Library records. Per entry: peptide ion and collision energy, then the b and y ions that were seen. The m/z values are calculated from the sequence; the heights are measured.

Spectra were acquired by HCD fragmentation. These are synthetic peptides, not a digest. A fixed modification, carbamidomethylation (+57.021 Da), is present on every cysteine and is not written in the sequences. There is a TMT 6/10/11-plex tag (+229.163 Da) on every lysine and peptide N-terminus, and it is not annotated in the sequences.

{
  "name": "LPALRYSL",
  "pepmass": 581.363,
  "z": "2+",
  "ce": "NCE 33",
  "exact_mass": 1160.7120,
  "ms2": {"132.102": [3, "y1"], "219.134": [13, "y2"], "343.254": [100, "b1"], "382.197": [3, "y3"], "390.768": [33, "b5²⁺"], "410.240": [2, "y7²⁺"], "440.307": [1, "b2"], "472.300": [6, "b6²⁺"], "511.344": [16, "b3"], "515.816": [12, "b7²⁺"], "538.298": [2, "y4"], "624.428": [9, "b4"], "651.382": [2, "y5"], "722.420": [2, "y6"], "819.472": [98, "y7"]}
}

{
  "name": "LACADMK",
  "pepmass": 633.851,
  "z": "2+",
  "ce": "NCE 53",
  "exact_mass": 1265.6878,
  "ms2": {"343.254": [100, "b1"], "376.276": [30, "y1"], "414.291": [42, "b2"], "507.316": [28, "y2"], "574.322": [15, "b3"], "622.343": [4, "y3"], "645.359": [3, "b4"], "693.380": [3, "y4"], "760.386": [13, "b5"], "853.411": [1, "y5"], "924.448": [1, "y6"]}
}

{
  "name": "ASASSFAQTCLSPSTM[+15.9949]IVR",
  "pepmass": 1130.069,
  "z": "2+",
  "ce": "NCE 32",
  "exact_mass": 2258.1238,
  "ms2": {"175.119": [86, "y1"], "274.187": [14, "y2"], "301.207": [90, "b1"], "387.271": [19, "y3"], "388.239": [100, "b2"], "459.276": [81, "b3"], "546.308": [81, "b4"], "633.341": [100, "b5"], "780.409": [95, "b6"], "819.439": [14, "y7"], "851.446": [95, "b7"], "906.471": [10, "y8"], "979.505": [86, "b8"], "1019.555": [5, "y9"], "1080.552": [57, "b9"], "1179.586": [10, "y10"], "1240.583": [52, "b10"], "1280.634": [10, "y11"], "1353.667": [48, "b11"], "1440.699": [62, "b12"], "1479.729": [10, "y13"]}
}

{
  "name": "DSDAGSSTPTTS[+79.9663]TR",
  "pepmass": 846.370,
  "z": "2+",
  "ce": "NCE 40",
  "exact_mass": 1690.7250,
  "ms2": {"175.119": [52, "y1"], "276.167": [35, "y2"], "345.197": [57, "b1"], "432.229": [12, "b2"], "547.256": [100, "b3"], "618.293": [19, "b4"], "675.315": [19, "b5"], "762.347": [23, "b6"], "849.379": [23, "b7"], "950.426": [35, "b8"], "1148.527": [11, "b10"], "1249.575": [10, "b11"]}
}

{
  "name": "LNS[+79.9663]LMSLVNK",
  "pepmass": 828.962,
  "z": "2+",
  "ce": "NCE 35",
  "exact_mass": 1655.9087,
  "ms2": {"343.254": [26, "b1"], "376.276": [21, "y1"], "457.297": [22, "b2"], "490.319": [29, "y2"], "589.387": [19, "y3"], "702.471": [10, "y4"], "789.503": [100, "y5"], "868.420": [5, "b5"], "920.544": [15, "y6"], "1033.628": [17, "y7"], "1167.605": [3, "b8"], "1200.626": [2, "y8"], "1281.648": [2, "b9"]}
}

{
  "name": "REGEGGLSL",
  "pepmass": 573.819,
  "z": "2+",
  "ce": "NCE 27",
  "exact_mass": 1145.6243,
  "ms2": {"132.102": [12, "y1"], "219.134": [57, "y2"], "332.218": [2, "y3"], "351.193": [33, "b4²⁺"], "379.703": [4, "b5²⁺"], "386.271": [4, "b1"], "408.214": [10, "b6²⁺"], "464.756": [43, "b7²⁺"], "508.272": [100, "b8²⁺"], "515.314": [5, "b2"], "632.325": [3, "y7"], "701.378": [7, "b4"], "815.421": [6, "b6"], "928.505": [20, "b7"], "1015.537": [3, "b8"]}
}